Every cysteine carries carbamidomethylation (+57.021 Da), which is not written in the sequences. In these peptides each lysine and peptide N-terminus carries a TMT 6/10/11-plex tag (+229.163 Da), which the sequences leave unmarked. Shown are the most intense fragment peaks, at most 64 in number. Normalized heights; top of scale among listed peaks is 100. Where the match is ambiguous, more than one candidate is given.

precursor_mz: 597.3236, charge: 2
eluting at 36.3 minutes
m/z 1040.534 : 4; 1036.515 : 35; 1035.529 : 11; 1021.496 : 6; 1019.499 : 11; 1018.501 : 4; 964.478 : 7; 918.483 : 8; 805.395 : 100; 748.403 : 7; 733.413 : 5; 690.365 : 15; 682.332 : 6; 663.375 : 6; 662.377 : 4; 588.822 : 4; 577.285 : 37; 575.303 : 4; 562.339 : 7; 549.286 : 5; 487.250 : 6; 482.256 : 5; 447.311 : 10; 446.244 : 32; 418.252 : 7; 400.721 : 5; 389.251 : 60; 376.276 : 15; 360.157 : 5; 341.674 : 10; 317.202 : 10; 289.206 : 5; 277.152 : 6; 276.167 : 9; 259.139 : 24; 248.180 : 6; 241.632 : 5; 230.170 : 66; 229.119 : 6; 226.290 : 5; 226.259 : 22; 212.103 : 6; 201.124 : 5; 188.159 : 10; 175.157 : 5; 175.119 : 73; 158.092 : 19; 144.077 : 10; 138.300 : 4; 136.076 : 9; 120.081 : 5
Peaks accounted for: 175.119 y1 +R, 276.167 y2 +T, 389.251 y3 +I, 748.403 y6 +MID, 317.202 b1 +S, 446.244 b2 +E, 577.285 b3 +M, 690.365 b4 +I, 805.395 b5 +D, 918.483 b6 +I, 158.092 y1-NH3, 259.139 y2-NH3, 487.250 y4-NH3, 289.206 a1, 418.252 a2, 549.286 a3, 662.377 a4, 201.124 int(ID-CO), 229.119 int(ID), 360.157 int(MID), 230.170 intact tag
Candidate: SEMIDITR [0.99]
Mods: only the fixed ones
Theoretical neutral mass: 1192.6325 Da
Mass error: +0.2 ppm
Bond coverage: 7 of 7
Source protein: Chondroitin sulfate N-acetylgalactosaminyltransferase 2 (CSGALNACT2, Q8N6G5)
Protein positions: 262-269
Taxon: Homo sapiens
Neutral mass: 1192.633 Da
Residues whose order the peaks leave open: none

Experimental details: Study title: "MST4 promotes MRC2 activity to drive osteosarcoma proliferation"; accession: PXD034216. Organism(s): Homo sapiens. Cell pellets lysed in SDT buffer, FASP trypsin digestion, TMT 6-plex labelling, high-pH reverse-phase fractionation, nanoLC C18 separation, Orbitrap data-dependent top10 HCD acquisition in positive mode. Recorded for this sample: strain: SaOS-2; material: osteosarcoma cells; tmt mix: MST4 overexpression and empty vector control, three replicates each. Peptides were produced with trypsin as the protease. The fragmentation method was HCD, and the measurements were made on Orbitrap Fusion.